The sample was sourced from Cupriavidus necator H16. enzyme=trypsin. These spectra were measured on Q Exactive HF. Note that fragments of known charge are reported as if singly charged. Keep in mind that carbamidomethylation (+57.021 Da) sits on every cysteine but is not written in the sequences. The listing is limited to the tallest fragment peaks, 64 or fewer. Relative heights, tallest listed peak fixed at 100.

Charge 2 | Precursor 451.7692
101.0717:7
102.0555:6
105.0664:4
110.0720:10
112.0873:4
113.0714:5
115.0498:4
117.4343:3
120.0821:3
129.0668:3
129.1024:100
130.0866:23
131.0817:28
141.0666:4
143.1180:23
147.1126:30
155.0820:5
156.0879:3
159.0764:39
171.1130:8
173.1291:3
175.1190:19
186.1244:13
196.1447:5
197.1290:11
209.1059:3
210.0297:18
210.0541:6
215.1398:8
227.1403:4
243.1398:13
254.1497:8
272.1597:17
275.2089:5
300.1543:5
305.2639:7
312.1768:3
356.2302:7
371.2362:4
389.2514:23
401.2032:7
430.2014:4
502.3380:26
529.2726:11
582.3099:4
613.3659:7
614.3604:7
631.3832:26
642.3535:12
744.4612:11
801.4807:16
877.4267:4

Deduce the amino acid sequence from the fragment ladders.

The precursor ion at m/z 451.7692 carries charge 2+, so its neutral mass is 901.524 Da.

y ions, from the C-terminus, starting at water plus a proton (19.018):
y1 147.1126: +128.0948 = K
y2 275.2089: +128.0963 = K
y(n) 389.2514: +114.0425 = a gap consistent with N, or G + G
y(n) 502.3380: +113.0866 = L/I
y(n) 631.3832: +129.0452 = E
y(n) 744.4612: +113.0780 = L/I
y(n) 801.4807: +57.0195 = G
What is left from the last y ion to MH+: 101.05 = T

b series, N-terminal residue first, counted from a proton (1.007):
b2 159.0764: +158.0691 = a gap, perhaps A + S, or G + T
b3 272.1597: +113.0833 = L/I
b4 401.2032: +129.0435 = E

Partial sequence: TGLEL<114.0425>KK. I and L are not distinguished.

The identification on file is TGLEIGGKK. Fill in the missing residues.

- GG: calculated 114.043, observed 114.0425
Whole peptide: calculated 901.523 Da, measured 901.524.

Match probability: 99%
Labelled peaks: 129.1024 is y1-H2O, 159.0764 is b2, 147.1126 is y1, 131.0817 is a2, 631.3832 is y6, 502.3380 is y5, 389.2514 is y4, 143.1180 is GL-CO internal, 130.0866 is y1-NH3, 272.1597 is b3, 801.4807 is y8, 186.1244 is GK internal, 744.4612 is y7, 171.1130 is GL internal, 254.1497 is b3-H2O, 614.3604 is y6-NH3, 613.3659 is y6-H2O, 401.2032 is b4, 356.2302 is IGGK internal, 102.0555 is imm(E), 275.2089 is y2, 300.1543 is GLE internal, 141.0666 is b2-H2O, 115.0498 is GG internal